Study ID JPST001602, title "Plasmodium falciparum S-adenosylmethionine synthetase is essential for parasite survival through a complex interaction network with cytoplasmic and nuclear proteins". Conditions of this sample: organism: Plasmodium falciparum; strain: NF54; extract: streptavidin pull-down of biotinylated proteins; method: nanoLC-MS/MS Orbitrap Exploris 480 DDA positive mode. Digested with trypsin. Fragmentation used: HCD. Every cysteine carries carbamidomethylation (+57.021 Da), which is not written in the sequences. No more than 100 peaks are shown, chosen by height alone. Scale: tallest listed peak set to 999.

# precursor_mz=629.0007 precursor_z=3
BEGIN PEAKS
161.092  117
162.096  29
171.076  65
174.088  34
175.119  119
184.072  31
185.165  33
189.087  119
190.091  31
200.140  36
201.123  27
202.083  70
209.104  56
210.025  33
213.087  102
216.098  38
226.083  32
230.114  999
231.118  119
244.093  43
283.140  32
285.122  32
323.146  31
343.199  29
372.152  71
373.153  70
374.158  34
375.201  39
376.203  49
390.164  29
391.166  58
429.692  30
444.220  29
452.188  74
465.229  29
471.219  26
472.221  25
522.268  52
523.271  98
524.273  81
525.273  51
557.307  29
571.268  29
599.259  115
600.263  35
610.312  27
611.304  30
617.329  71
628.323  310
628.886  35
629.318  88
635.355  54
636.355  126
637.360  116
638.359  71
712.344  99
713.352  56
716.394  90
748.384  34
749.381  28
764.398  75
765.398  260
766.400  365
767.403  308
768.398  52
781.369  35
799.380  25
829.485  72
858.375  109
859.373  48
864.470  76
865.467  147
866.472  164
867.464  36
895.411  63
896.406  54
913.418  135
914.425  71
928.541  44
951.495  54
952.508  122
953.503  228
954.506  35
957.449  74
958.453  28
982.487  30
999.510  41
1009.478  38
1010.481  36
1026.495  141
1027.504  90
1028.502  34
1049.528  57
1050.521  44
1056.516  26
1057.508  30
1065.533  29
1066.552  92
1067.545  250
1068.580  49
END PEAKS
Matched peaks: y5 = 617.329; y6 +V = 716.394; y7 +L = 829.485; y8 +V = 928.541; b2 +LS = 201.123; b7 = 858.375; b7++ = 429.692; b8 +V = 957.449; b9 +V = 1056.516; b7 M+1 = 859.373; b8 M+1 = 958.453
Match: LSNHYNEVVLVNENIK
Certainty: 0.90
Mods: none
Monoisotopic mass: 1883.9741 Da
Order taken from the database: L1-S2, N3-E7, N12-K16